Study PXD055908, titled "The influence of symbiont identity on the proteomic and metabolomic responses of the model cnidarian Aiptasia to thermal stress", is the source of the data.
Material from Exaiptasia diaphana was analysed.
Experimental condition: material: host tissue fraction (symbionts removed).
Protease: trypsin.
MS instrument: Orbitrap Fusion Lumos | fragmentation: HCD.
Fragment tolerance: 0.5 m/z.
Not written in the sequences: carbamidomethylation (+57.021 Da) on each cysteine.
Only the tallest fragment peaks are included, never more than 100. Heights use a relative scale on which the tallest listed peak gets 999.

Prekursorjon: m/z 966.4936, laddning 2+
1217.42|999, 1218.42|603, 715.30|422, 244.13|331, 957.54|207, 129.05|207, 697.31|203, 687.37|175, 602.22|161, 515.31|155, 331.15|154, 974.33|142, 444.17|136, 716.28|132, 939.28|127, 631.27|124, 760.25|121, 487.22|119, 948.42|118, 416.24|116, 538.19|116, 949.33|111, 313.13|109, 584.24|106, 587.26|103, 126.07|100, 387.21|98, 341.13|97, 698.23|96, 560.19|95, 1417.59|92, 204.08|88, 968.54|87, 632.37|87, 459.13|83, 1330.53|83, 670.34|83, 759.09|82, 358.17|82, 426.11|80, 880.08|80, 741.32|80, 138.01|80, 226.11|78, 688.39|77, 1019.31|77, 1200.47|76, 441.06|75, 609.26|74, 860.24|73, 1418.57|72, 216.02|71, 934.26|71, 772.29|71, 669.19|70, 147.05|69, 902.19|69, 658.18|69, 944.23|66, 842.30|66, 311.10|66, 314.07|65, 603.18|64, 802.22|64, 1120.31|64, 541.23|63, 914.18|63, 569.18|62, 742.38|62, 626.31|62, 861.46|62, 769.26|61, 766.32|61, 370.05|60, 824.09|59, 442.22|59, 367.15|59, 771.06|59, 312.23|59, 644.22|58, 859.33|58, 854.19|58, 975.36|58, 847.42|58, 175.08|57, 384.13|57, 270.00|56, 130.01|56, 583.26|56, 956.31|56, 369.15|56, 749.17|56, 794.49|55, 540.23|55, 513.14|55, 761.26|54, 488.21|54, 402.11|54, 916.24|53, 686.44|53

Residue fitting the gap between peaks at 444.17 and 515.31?
The residue mass of alanine (A) is 71.04, which matches the gap of 71.14.

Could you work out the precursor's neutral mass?
That works out to 1930.973 Da: (m/z − 1.00728) × 2.

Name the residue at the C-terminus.
Lysine, written K.

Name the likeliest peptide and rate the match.
KSDIASLPTCVEATTNPK
Confidence in the match: near certain

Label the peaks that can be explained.
147.05 y1
244.13 y2
358.17 y3
459.13 y4
560.19 y5
631.27 y6
760.25 y7
859.33 y8
1217.42 y11
609.26 y11(2+)
1330.53 y12
1417.59 y13
216.02 b2
331.15 b3
444.17 b4
515.31 b5
602.22 b6
715.30 b7
129.05 y1-H2O
226.11 y2-H2O
341.13 y3-NH3
842.30 y8-NH3
1200.47 y11-NH3
313.13 b3-H2O
426.11 b4-H2O
584.24 b6-H2O
697.31 b7-H2O
794.49 b8-H2O
416.24 a4
487.22 a5
687.37 a7
957.54 parent-H2O(2+)
603.18 b6 isotope
716.28 b7 isotope
761.26 y7 isotope
1218.42 y11 isotope
1418.57 y13 isotope

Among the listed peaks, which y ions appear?
y1, y2, y3, y4, y5, y6, y7, y8, y11, y12 and y13.